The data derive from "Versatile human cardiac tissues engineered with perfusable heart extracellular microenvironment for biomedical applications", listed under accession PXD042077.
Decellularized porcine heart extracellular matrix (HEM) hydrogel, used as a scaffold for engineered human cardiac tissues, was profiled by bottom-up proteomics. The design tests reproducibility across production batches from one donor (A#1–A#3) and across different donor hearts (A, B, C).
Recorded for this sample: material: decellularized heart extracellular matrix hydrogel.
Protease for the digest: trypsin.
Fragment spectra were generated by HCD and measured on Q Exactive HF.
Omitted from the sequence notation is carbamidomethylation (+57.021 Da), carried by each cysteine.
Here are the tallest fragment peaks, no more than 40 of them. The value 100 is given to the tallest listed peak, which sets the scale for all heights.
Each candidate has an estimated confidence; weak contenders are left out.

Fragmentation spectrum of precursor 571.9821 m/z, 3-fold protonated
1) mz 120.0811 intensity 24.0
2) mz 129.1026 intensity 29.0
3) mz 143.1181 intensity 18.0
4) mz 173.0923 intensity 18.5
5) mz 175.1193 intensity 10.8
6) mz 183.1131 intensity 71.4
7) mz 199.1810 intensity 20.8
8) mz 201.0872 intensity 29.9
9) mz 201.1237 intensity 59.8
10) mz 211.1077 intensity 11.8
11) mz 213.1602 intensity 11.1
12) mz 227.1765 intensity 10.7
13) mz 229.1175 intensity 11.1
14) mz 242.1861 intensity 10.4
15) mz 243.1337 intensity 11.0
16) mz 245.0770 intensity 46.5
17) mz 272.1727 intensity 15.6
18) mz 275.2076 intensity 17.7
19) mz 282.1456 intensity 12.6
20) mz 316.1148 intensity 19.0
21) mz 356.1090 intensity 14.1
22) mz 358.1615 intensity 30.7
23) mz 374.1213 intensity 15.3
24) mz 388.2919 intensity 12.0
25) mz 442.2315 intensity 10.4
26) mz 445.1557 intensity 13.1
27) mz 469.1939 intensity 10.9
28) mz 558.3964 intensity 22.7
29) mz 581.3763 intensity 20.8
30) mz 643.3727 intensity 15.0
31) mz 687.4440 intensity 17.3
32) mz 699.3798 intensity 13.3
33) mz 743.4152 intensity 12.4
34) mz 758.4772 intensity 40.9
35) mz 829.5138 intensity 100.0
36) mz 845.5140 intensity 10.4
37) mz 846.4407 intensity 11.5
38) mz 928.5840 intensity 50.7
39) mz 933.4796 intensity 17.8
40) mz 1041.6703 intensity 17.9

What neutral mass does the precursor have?
Mass (neutral) 1712.924 Da, computed as (m/z − 1.00728) × 3.

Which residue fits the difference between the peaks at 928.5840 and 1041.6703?
The separation is 113.0863, consistent with leucine or isoleucine (L/I) at residue mass 113.0841.

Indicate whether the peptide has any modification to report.
No, none to report.

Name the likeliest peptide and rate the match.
{"EVAEDELVAAEGLLKK": "high, 99%"}

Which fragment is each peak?
829.5138 → y8
201.1237 → a2
928.5840 → y9
245.0770 → int ED
758.4772 → y7
358.1615 → int DEL
201.0872 → int AE
129.1026 → y1-18
558.3964 → y5
199.1810 → int LL-28
316.1148 → int AED
173.0923 → int AE-28
1041.6703 → y10
275.2076 → y2
687.4440 → y6
374.1213 → int EDE
643.3727 → y12^2
356.1090 → int EDE-18
699.3798 → y13-17^2
445.1557 → int AEDE
282.1456 → b3-18
743.4152 → y14^2
388.2919 → y3
211.1077 → b2-18
229.1175 → b2
213.1602 → int LV
243.1337 → int EL
227.1765 → int LL
242.1861 → int LK

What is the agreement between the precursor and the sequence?
The theoretical m/z is 571.9805, which gives an error of +2.8 ppm.

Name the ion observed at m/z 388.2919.
That's y3 at m/z 388.2919, in other words the last 3 residues (LKK), charge 1+.

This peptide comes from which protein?
Laminin subunit alpha-2 (A0A8D1AS40), residues 1849 to 1864; the same sequence is also encoded elsewhere (other genes: 34).